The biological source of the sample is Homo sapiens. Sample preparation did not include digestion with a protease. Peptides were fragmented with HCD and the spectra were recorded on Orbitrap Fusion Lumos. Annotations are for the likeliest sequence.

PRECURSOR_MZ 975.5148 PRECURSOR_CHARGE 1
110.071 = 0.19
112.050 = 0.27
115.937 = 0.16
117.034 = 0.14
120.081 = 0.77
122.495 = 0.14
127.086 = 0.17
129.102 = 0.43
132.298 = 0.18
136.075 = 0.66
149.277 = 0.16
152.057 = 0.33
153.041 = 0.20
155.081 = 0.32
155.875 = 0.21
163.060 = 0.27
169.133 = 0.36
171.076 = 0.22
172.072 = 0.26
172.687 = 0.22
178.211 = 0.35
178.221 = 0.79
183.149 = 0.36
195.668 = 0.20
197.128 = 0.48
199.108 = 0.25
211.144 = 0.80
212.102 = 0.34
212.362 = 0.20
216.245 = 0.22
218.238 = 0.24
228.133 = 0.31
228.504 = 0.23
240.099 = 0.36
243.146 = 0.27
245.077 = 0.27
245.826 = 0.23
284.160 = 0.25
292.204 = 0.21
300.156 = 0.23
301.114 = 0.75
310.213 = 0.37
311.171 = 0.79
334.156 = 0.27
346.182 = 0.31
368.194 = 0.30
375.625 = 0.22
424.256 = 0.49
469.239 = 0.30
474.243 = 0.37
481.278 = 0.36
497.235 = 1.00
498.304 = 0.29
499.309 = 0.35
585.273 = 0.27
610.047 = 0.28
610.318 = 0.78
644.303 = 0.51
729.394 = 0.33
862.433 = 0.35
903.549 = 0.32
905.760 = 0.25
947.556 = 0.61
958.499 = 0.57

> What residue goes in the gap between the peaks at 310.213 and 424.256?
With a residue mass of 114.043, asparagine (N) matches the gap of 114.043.

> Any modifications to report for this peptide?
No, nothing to report.

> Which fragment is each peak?
y(8) 862.43
b(2) 211.14
b(3) 310.21
b(4) 424.26
b(5) 481.28
b(6) 610.32
a(2) 183.15
parent-NH3 958.50
NGE internal 301.11
PVN internal 311.17
PVNG internal 368.19
PVNGE internal 497.24
PVNGEF internal 644.30
imm F 120.08

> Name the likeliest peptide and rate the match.
LPVNGEFSL, 99%

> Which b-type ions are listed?
b2, b3, b4, b5 and b6.

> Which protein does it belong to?
Amyloid-beta precursor protein (APP, P05067), residues 607 to 615.

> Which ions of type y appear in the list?
y8.

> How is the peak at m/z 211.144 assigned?
m/z 211.144 is assigned as b(2), that is, the first 2 residues (LP), charge 1+.